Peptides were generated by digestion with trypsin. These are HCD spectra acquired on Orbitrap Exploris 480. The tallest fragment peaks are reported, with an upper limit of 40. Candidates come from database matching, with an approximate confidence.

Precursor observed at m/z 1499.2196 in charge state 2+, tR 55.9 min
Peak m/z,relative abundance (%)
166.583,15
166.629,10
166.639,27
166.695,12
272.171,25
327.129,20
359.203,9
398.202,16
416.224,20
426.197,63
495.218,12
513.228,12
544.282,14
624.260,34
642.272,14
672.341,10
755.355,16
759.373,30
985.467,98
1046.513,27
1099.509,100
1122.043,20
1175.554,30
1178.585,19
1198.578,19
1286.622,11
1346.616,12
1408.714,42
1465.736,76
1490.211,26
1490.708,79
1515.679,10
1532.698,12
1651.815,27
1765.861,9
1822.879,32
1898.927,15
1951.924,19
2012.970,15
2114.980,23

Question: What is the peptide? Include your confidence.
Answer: (pyro)-QSQVSELKYEGNWGPLVNPESQQGSPR, 99%

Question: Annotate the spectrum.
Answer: y2 = 272.171; b3 = 327.129; y3 = 359.203; a4 = 398.202; y4 = 416.224; b4 = 426.197; b5-H2O = 495.218; b5 = 513.228; y5 = 544.282; b6-H2O = 624.260; b6 = 642.272; y6 = 672.341; b7 = 755.355; y7 = 759.373; y9 = 985.467; b9 = 1046.513; y10 = 1099.509; y20²⁺ = 1122.043; b10 = 1175.554; y21²⁺ = 1178.585; y11 = 1198.578; y23²⁺ = 1286.622; b12 = 1346.616; y13 = 1408.714; y14 = 1465.736; p-H2O²⁺ = 1490.211; p-NH3²⁺ = 1490.708; b13-NH3 = 1515.679; b13 = 1532.698; y15 = 1651.815; y16 = 1765.861; y17 = 1822.879; b17 = 1898.927; y18 = 1951.924; b18 = 2012.970; y19 = 2114.980

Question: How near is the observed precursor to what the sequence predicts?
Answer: The theoretical value, m/z 1499.2205, yields a relative error of -0.6 ppm.

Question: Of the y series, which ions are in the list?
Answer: y2, y3, y4, y5, y6, y7, y9, y10, y11, y13, y14, y15, y16, y17, y18, y19, y20, y21 and y23.